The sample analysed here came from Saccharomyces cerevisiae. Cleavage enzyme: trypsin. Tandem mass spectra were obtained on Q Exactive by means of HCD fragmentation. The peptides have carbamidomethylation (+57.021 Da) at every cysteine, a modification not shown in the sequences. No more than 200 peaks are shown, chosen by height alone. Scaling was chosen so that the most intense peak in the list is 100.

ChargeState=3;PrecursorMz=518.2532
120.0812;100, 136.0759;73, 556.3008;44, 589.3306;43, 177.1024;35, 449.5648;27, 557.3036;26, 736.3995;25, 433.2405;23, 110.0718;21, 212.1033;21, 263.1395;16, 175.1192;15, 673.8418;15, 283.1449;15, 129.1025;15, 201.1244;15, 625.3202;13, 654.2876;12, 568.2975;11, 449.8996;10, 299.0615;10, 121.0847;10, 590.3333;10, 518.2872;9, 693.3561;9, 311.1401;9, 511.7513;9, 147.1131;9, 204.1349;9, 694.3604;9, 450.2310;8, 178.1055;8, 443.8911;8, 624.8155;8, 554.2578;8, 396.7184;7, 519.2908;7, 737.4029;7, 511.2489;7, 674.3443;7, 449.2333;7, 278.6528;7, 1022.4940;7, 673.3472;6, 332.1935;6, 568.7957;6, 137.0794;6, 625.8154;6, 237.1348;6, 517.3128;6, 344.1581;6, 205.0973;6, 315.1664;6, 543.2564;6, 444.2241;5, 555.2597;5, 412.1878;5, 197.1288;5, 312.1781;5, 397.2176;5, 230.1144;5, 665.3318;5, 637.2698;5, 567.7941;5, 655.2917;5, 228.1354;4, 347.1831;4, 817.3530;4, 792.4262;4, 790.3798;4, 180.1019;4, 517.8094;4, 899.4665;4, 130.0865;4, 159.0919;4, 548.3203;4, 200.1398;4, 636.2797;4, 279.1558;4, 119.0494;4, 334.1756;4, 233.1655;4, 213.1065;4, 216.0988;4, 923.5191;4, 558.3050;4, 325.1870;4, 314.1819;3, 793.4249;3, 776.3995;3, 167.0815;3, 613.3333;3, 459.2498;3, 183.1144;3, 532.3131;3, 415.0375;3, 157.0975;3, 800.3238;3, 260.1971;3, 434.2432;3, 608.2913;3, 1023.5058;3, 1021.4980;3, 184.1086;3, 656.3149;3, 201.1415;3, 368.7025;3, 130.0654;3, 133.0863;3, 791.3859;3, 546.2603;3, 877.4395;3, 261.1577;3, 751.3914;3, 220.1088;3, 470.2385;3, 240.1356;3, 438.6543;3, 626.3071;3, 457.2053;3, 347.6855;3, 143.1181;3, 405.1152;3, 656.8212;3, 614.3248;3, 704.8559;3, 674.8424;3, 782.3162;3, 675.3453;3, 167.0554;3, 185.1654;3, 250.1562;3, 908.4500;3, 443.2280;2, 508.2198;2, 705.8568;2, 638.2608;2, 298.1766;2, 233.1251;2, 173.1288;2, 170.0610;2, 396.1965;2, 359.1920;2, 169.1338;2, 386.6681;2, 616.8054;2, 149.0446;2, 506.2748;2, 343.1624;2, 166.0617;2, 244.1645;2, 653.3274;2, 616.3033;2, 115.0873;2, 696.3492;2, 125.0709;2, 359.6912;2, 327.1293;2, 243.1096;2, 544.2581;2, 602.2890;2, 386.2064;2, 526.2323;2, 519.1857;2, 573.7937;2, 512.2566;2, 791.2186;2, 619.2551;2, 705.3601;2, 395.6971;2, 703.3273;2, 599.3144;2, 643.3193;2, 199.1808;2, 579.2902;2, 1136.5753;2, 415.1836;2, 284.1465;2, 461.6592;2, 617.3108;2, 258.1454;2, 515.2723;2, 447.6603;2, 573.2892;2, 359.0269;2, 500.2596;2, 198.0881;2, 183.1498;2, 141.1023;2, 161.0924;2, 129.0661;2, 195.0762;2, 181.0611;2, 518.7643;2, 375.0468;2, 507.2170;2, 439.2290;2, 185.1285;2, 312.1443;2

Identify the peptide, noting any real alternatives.
FYTNQYFGVTQGK [0.99]

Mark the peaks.
| m/z | ion |
|---|---|
| 147.1131 | y1 +K |
| 204.1349 | y2 +G |
| 332.1935 | y3 +Q |
| 433.2405 | y4 +T |
| 532.3131 | y5 +V |
| 589.3306 | y6 +G |
| 736.3995 | y7 +F |
| 368.7025 | y7(2+) |
| 899.4665 | y8 +Y |
| 311.1401 | b2 +FY |
| 412.1878 | b3 +T |
| 526.2323 | b4 +N |
| 654.2876 | b5 +Q |
| 817.3530 | b6 +Y |
| 129.1025 | y1-H2O |
| 130.0865 | y1-NH3 |
| 314.1819 | y3-H2O |
| 315.1664 | y3-NH3 |
| 258.1454 | y5-NH3(2+) |
| 508.2198 | b4-H2O |
| 636.2797 | b5-H2O |
| 637.2698 | b5-NH3 |
| 800.3238 | b6-NH3 |
| 283.1449 | a2 |
| 157.0975 | internal GV |
| 173.1288 | internal VT-CO |
| 183.1144 | internal VT-H2O |
| 198.0881 | internal TN-H2O |
| 201.1244 | internal VT |
| 212.1033 | internal TQ-H2O |
| 216.0988 | internal TN |
| 230.1144 | internal TQ |
| 243.1096 | internal NQ |
| 344.1581 | internal TNQ |
| 386.2064 | internal GVTQ |
| 507.2170 | internal YTNQ |
| 120.0812 | immonium F |
| 136.0759 | immonium Y |
| 121.0847 | immonium F+i |
| 137.0794 | immonium Y+i |
| 213.1065 | internal TQ-H2O+i |
| 284.1465 | a2+i |
| 312.1443 | b2+i |
| 434.2432 | y4+i |
| 590.3333 | y6+i |
| 655.2917 | b5+i |
| 737.4029 | y7+i |
Likely co-fragmented peptide: GFPNINDVHPFHR, 3+, precursor 517.26. Ions: y1 175.1192, b2 205.0973, y2 312.1781, y3 459.2498, y4 556.3008, b6 643.3193, y5 693.3561, y6 792.4262, y8 1021.4980